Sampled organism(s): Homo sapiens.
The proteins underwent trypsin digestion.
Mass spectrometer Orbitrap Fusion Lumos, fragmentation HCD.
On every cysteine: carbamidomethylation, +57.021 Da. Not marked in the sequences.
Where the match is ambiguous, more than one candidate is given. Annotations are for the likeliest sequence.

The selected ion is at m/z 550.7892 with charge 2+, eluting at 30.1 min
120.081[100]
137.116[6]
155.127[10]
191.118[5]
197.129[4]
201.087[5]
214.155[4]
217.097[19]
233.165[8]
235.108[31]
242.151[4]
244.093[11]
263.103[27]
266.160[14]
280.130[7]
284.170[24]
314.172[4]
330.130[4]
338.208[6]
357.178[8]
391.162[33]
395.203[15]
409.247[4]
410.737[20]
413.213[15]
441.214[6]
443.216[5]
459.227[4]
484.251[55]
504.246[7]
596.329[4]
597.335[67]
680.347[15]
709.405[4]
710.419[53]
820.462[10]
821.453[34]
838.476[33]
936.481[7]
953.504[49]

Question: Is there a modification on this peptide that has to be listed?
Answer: Yes, it has a heavy SILAC label on K9.

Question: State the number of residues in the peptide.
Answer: 9 amino acid residues.

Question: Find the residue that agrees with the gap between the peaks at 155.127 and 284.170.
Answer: The gap is 129.043, which matches glutamate (E), residue mass 129.043.

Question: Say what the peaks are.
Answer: 155.127 y1 | 284.170 y2 | 413.213 y3 | 484.251 y4 | 597.335 y5 | 710.419 y6 | 838.476 y7 | 953.504 y8 | 263.103 b2 | 391.162 b3 | 504.246 b4 | 137.116 y1-H2O | 266.160 y2-H2O | 395.203 y3-H2O | 820.462 y7-H2O | 821.453 y7-NH3 | 410.737 y7-H2O^2 | 936.481 y8-NH3 | 235.108 a2 | 201.087 internal AE | 214.155 internal QL-CO | 242.151 internal QL | 244.093 internal DQ | 314.172 internal LAE | 330.130 internal AEE | 357.178 internal DQL | 443.216 internal LAEE | 120.081 immonium F

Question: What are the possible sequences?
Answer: {"FDQLLAEEK[+8.0142]": "99%"}

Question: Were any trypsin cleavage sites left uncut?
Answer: Zero.

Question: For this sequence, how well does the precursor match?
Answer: The m/z should be 550.7893 in theory, so the error is -0.2 ppm.

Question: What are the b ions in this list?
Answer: b2, b3 and b4.

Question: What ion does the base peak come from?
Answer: The ion immonium F accounts for m/z 120.081: the immonium ion of phenylalanine.